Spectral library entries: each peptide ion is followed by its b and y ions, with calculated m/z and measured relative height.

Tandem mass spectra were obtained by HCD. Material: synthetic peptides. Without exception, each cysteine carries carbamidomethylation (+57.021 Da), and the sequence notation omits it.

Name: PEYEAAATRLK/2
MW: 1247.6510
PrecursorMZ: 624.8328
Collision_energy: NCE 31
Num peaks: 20
147.113 33 y1
227.103 100 b2
260.197 6 y2
390.166 28 b3
416.298 5 y3
495.238 8 b9^2
511.785 22 y9^2
517.346 11 y4
519.209 29 b4
551.780 9 b10^2
576.306 15 y10^2
588.383 31 y5
590.246 11 b5
659.420 53 y6
661.283 7 b6
730.457 67 y7
859.500 48 y8
989.469 5 b9
1022.563 86 y9
1151.605 25 y10

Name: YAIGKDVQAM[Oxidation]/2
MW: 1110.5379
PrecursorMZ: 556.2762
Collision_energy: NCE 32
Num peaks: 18
166.053 87 y1
235.108 100 b2
237.090 76 y2
348.192 5 b3
365.149 14 y3
405.213 2 b4
438.235 2 b8^2
439.226 9 y8^2
464.217 5 y4
533.308 3 b5
579.244 2 y5
648.335 10 b6
707.339 9 y6
764.361 90 y7
875.462 15 b8
877.445 71 y8
946.499 9 b9
948.482 28 y9

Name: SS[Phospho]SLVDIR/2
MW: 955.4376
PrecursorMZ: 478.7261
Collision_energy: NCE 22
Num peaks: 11
175.119 9 y1
255.038 14 b2
288.203 100 y2
342.070 2 b3
351.711 3 y6^2
403.230 44 y3
455.154 7 b4
502.298 63 y4
615.382 22 y5
669.249 3 b6
702.414 24 y6

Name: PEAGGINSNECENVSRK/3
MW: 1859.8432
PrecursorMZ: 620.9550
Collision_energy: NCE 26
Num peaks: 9
227.103 33 b2
298.140 8 b3
525.267 4 b6
668.799 8 y11^2
753.852 8 y13^2
782.363 29 y14^2
817.881 100 y15^2
882.402 33 y16^2
892.431 4 y7

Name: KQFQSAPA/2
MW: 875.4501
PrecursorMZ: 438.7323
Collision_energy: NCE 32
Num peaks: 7
187.108 100 y2
257.161 3 b2
258.145 2 y3
404.229 2 b3
532.288 2 b4
619.320 5 b5
690.357 11 b6

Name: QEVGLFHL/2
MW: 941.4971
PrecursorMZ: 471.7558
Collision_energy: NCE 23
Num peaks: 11
132.102 2 y1
258.108 18 b2
269.161 19 y2
343.205 33 y6^2
357.177 5 b3
406.208 11 b7^2
416.229 42 y3
529.313 15 y4
586.335 100 y5
685.403 46 y6
814.446 5 y7

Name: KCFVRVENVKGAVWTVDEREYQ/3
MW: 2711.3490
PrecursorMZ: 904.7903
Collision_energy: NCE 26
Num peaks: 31
147.076 13 y1
310.140 5 y2
517.266 5 b8^2
566.800 13 b9^2
595.283 5 y4
630.848 32 b10^2
659.358 18 b11^2
694.877 50 b12^2
724.326 24 y5
744.411 100 b13^2
790.889 11 y13^2
837.451 42 b14^2
839.353 16 y6
840.423 3 y14^2
887.975 16 b15^2
897.444 3 y15^2
919.482 5 b7
937.509 8 b16^2
938.421 21 y7
995.022 18 b17^2
1033.525 5 b8
1039.469 37 y8
1059.544 3 b18^2
1132.593 18 b9
1225.548 45 y9
1260.688 5 b10
1283.647 5 b21^2
1292.634 5 y21^2
1324.617 8 y10
1395.654 3 y11
1452.675 11 y12

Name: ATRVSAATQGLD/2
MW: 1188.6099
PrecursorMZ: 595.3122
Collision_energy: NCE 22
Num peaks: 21
134.045 3 y1
247.129 16 y2
304.150 20 y3
329.193 4 b3
379.711 2 b8^2
428.262 4 b4
432.209 16 y4
443.741 10 b9^2
472.251 100 b10^2
515.294 24 b5
528.793 72 b11^2
533.257 15 y5
604.294 5 y6
657.368 24 b7
675.331 3 y7
758.416 19 b8
762.363 2 y8
861.431 2 y9
886.474 37 b9
943.496 55 b10
1056.580 1 b11

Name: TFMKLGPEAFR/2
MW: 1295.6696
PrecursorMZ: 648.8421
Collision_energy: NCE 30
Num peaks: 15
175.119 13 y1
249.123 47 b2
380.164 10 b3
393.224 7 y3
459.264 18 y8^2
508.259 7 b4
524.784 27 y9^2
598.318 9 y10^2
619.320 22 y5
621.343 22 b5
676.341 100 y6
678.364 4 b6
789.425 80 y7
917.520 28 y8
1048.561 24 y9

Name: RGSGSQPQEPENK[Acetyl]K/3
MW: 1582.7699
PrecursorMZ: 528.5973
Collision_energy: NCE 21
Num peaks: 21
147.113 1 y1
287.141 4 b6^2
317.218 1 y2
329.182 32 y5^2
335.667 5 b7^2
358.183 2 b4
393.703 2 y6^2
399.696 18 b8^2
431.261 2 y3
445.215 5 b5
464.218 40 b9^2
506.259 82 y8^2
560.304 1 y4
573.274 100 b6
657.357 74 y5
719.339 3 b13^2
786.399 23 y6
798.385 6 b8
914.458 3 y7
927.428 13 b9
1011.511 9 y8

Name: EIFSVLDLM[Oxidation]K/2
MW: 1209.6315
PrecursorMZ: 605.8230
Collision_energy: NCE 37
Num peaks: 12
147.113 48 y1
243.134 72 b2
294.148 100 y2
390.202 7 b3
407.232 79 y3
411.225 7 y7^2
477.234 4 b4
522.259 69 y4
635.343 68 y5
734.412 30 y6
821.444 48 y7
968.512 21 y8